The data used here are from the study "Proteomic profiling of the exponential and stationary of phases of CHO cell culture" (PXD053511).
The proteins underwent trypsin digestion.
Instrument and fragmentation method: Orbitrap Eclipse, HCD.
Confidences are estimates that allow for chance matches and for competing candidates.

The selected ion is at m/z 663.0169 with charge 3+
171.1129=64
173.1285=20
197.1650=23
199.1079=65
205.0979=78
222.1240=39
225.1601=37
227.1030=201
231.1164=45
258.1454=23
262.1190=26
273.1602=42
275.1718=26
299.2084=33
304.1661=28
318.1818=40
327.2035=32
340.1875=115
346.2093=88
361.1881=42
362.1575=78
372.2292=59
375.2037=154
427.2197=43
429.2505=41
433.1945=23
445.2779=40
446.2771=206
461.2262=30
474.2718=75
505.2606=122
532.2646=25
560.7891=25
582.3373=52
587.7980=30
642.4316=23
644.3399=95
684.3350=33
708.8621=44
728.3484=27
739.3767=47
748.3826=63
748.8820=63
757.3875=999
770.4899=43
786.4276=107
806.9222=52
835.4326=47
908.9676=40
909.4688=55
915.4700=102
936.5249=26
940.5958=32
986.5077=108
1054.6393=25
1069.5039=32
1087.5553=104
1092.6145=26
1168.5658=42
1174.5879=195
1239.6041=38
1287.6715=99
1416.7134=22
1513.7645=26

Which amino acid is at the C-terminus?
Lysine (K).

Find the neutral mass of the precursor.
In daltons, 1986.029, from (m/z − 1.00728) × 3.

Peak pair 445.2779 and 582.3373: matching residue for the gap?
A residue mass of 137.0589, that of histidine (H), matches the observed gap of 137.0594.

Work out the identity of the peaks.
757.3875 -> y14++, 446.2771 -> a5, 227.1030 -> internal-PE, 1174.5879 -> y11, 375.2037 -> b4, 340.1875 -> internal-PEL, 986.5077 -> y9, 786.4276 -> y7, 1087.5553 -> y10, 915.4700 -> y8, 1287.6715 -> y12, 644.3399 -> y12++, 346.2093 -> y3, 205.0979 -> internal-FG, 474.2718 -> b5, 199.1079 -> internal-PE-CO, 171.1129 -> b2, 748.8820 -> y14-H2O++ M+1, 748.3826 -> y14-H2O++, 909.4688 -> y17++ M+1, 582.3373 -> y5, 806.9222 -> y15++, 835.4326 -> y16++, 708.8621 -> y13++, 427.2197 -> internal-PELS, 445.2779 -> y4, 318.1818 -> b3, 908.9676 -> y17++, 587.7980 -> y11++, 304.1661 -> internal-FGV, 1513.7645 -> y14, 275.1718 -> y2, 258.1454 -> y2-NH3, 1416.7134 -> y13

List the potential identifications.
1. GLFGVPELSTAEGFHVAQK [99%]

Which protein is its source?
Mitochondrial intermediate peptidase (Mipep, G3H8R2), residues 69 to 87.